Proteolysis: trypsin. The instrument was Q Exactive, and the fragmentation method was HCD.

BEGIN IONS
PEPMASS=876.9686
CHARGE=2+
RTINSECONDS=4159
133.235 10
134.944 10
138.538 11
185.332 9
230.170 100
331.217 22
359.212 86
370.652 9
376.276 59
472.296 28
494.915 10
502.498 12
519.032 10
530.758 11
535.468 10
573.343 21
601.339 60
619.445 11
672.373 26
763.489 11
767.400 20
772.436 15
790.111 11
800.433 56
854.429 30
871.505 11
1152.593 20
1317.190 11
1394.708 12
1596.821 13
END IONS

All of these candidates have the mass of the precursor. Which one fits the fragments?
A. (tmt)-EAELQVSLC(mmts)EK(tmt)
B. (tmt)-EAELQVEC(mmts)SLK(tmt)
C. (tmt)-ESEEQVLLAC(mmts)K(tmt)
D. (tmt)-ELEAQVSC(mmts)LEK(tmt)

(D)

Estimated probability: 99%
Fragment annotation:
- 230.170: intact tag
- 359.212: b1
- 601.339: b3
- 376.276: y1
- 800.433: b5
- 854.429: y5
- 472.296: b2
- 672.373: b4
- 331.217: a1
- 573.343: a3
- 1152.593: y8
- 767.400: y4
- 772.436: a5
- 1394.708: y10